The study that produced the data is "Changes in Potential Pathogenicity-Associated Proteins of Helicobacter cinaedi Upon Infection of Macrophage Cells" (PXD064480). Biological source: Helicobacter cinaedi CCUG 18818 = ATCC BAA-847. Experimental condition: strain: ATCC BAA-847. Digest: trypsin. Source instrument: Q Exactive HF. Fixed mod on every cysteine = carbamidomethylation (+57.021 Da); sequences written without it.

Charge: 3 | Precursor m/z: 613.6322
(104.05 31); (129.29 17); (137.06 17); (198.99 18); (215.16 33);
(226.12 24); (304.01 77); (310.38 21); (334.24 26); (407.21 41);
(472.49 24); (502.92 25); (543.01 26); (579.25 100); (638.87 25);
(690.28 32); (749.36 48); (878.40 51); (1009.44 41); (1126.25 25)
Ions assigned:
104.05,Imm-M
407.21,y3
579.25,y5
749.36,y7
878.40,y8
1009.44,y9
Leading candidate: SSMALGGLLMEGIGDTMR, probability 90%
Monoisotopic mass: 1837.8736 Da
Mass error: +0.6 ppm
From protein: 4-hydroxy-3-methylbut-2-en-1-yl diphosphate synthase (flavodoxin) (ispG, A0AAI8QHU8)
Taxon: Helicobacter cinaedi
Neutral mass: 1837.875 Da